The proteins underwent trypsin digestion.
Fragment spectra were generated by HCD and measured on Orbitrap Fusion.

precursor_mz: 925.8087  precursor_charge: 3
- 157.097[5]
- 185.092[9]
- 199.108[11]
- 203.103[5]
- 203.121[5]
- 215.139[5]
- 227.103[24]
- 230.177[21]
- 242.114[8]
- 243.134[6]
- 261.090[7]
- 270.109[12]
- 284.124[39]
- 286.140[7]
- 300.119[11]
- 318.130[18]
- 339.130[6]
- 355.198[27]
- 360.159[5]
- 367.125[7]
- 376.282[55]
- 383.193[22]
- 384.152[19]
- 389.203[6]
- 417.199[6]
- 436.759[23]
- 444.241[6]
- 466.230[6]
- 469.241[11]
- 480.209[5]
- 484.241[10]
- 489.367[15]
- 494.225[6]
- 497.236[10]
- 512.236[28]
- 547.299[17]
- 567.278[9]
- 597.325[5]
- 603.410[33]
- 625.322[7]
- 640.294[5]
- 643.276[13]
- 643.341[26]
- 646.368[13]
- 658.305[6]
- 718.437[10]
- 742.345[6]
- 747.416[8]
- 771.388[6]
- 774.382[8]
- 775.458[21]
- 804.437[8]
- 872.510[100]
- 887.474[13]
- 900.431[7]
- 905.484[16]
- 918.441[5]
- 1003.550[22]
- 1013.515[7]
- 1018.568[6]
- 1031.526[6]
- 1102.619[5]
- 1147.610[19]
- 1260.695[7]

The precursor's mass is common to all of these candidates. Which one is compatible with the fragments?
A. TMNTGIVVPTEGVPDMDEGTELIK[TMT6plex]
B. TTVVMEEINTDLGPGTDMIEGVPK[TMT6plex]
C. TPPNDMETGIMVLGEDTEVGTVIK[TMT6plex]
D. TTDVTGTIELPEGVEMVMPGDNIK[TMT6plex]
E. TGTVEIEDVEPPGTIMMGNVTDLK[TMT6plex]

The answer is D. The number of matched b and y ions is 2 for A, 2 for B, 3 for C, 14 for D and 2 for E.

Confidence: almost certain, 99%
Ion assignments: internal-GV (157.10); b2-H2O (185.09); internal-PE-CO (199.11); b2 (203.10); internal-TI (215.14); internal-PE (227.10); internal-IE (243.13); internal-EM (261.09); internal-PGD (270.11); internal-PEG (284.12); internal-EGV (286.14); b3-H2O (300.12); b3 (318.13); internal-VEM (360.16); y1 (376.28); internal-PEGV (383.19); internal-PGDN (384.15); a4 (389.20); b4 (417.20); y6²⁺ (436.76); y2 (489.37); internal-PGDNI (497.24); internal-PEGVE (512.24); y3 (603.41); internal-PEGVEM (643.28); b7-H2O (658.31); y4 (718.44); b8-H2O (771.39); y5 (775.46); y6 (872.51); b9-H2O (900.43); b9 (918.44); y7 (1003.55); b10-H2O (1013.52); b10 (1031.53); y8 (1102.62)